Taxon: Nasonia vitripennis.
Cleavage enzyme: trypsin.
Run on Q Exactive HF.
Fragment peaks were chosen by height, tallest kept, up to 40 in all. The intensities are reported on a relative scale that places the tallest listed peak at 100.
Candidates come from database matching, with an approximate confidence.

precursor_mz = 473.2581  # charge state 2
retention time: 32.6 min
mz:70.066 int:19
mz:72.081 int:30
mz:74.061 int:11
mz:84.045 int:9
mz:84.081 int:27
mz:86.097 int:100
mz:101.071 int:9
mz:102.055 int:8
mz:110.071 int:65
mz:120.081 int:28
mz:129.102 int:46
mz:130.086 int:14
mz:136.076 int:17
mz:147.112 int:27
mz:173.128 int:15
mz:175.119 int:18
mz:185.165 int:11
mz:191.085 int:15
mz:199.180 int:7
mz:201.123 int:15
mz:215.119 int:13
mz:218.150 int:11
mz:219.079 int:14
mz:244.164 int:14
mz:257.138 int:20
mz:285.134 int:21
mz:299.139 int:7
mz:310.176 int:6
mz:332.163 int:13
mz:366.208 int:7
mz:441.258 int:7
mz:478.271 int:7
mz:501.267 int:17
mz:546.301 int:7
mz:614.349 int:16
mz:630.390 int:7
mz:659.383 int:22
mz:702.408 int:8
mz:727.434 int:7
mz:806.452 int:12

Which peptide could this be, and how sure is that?
* M(ox)ALLGPEAK - near certain

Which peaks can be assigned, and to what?
70.066  immonium P
84.045  immonium E-H2O
84.081  immonium K-NH3
86.097  immonium L/I
102.055  immonium E
129.102  y1-H2O
130.086  y1-NH3
147.112  y1
191.085  a2
201.123  y2-NH3
218.150  y2
219.079  b2
332.163  b3
441.258  prec-CH4SO++
501.267  y5
614.349  y6
727.434  y7

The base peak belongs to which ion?
m/z 86.097 corresponds to immonium L/I, i.e. the immonium ion of leucine or isoleucine.

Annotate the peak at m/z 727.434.
The peak at m/z 727.434 comes from y7, that is, the last 7 residues (LLGPEAK), charge 1+.

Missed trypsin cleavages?
No missed cleavages.